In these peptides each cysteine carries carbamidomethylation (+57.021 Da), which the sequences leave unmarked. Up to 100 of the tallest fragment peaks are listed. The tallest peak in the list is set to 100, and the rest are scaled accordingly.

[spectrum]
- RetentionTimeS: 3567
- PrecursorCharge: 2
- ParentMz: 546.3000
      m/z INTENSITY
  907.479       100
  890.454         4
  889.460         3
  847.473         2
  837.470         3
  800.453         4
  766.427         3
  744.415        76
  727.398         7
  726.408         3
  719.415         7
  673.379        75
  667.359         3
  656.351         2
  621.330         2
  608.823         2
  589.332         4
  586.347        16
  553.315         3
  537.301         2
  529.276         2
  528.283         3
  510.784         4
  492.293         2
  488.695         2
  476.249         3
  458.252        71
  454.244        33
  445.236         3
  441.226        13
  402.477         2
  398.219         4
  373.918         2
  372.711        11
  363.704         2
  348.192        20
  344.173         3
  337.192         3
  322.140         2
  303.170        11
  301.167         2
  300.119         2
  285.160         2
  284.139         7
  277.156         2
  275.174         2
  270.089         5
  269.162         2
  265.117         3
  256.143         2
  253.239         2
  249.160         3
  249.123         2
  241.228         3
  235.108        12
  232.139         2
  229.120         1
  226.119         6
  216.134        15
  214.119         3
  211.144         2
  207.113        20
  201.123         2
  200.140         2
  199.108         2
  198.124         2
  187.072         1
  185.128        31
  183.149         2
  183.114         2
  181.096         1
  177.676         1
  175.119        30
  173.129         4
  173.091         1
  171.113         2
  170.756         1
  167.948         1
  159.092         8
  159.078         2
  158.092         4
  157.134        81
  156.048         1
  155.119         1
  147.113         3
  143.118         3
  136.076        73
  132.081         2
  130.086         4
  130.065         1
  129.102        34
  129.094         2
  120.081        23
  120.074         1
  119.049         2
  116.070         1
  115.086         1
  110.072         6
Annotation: 175.12 -> y1, 458.25 -> y3, 586.35 -> y4, 673.38 -> y5, 337.19 -> y5^2+, 744.42 -> y6, 372.71 -> y6^2+, 907.48 -> y7, 454.24 -> y7^2+, 510.78 -> y8^2+, 185.13 -> b2, 348.19 -> b3, 158.09 -> y1-NH3, 344.17 -> y2-NH3, 441.23 -> y3-NH3, 285.16 -> y4-NH3^2+, 656.35 -> y5-NH3, 726.41 -> y6-H2O, 363.70 -> y6-H2O^2+, 889.46 -> y7-H2O, 890.45 -> y7-NH3, 445.24 -> y7-H2O^2+, 157.13 -> a2, 537.30 -> prec-H2O^2+, 159.08 -> internal AS, 198.12 -> internal SK-H2O, 207.11 -> internal YA-CO, 216.13 -> internal SK, 235.11 -> internal YA, 249.16 -> internal IY-CO, 256.14 -> internal PW-CO, 277.16 -> internal IY, 284.14 -> internal PW, 322.14 -> internal YAS, 136.08 -> immonium Y, 159.09 -> immonium W
Suggested sequence: AIYASKPWR
Posterior probability: 0.90
Theoretical neutral mass: 1090.5924 Da
Precursor error: -6.3 ppm
Cleavages seen: 7 of 8
Protein: Tissue alpha-L-fucosidase (FUCA1, P04066)
Location: 368-376
Taxon: Homo sapiens
Observed mass: 1090.585 Da
Order not shown by the fragments: P7-W8

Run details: Biological source: Homo sapiens. Tandem mass spectra were obtained by HCD.